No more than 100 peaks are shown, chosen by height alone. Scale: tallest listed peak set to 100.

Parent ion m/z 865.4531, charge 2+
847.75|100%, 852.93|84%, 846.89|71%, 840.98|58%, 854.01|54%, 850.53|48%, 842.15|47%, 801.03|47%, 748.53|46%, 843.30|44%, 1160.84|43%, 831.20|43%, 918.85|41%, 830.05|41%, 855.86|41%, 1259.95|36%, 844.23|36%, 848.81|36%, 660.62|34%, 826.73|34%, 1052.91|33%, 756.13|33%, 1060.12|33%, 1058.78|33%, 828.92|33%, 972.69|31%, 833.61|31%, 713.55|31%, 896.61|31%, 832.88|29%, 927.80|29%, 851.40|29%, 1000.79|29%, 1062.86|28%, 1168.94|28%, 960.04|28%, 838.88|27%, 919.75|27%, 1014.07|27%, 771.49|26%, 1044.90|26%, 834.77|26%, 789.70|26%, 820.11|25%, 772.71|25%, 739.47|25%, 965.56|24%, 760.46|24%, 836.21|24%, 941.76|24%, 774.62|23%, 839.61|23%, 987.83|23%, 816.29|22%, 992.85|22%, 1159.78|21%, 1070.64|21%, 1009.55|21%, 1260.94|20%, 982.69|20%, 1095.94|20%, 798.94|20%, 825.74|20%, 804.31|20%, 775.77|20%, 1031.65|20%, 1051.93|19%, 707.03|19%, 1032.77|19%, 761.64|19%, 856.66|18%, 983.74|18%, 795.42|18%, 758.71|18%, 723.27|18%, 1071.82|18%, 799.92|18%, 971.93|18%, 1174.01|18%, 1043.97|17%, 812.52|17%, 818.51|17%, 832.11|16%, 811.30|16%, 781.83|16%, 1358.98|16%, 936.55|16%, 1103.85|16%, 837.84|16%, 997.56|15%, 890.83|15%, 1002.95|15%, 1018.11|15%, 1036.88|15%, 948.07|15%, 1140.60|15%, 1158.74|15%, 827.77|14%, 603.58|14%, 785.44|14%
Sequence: NSGLVVEIEEGLDSIR
Confidence: 90%
Modified residues: none
Calculated mass: 1728.8894 Da
Intensity explained: 12%
Protein: Anoctamin-like protein (SELMODRAFT_447169, D8SXD0)
Organism: Selaginella moellendorffii
Measured neutral mass: 1728.892 Da
Explained peaks:
603.58 y5
660.62 y6
789.70 y7
918.85 y8
919.75 y8 iso1
941.76 b9
1031.65 y9
1070.64 b10
1160.84 y10
1259.95 y11
1260.94 y11 iso1
1358.98 y12

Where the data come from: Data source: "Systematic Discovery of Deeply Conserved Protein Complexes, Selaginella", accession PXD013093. Species of origin: Selaginella moellendorffii. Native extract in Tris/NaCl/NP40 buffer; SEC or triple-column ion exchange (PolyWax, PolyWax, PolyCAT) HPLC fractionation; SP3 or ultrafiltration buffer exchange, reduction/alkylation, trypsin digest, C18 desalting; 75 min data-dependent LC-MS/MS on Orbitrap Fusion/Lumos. Conditions of this sample: run type: fraction series; material: green tissue; extract: native protein extract, size exclusion chromatography; fraction: SEC fraction 06. Peptides were generated by digestion with trypsin. Instrument used: Orbitrap Fusion Lumos. Expect fragment mass errors of up to 0.5 m/z.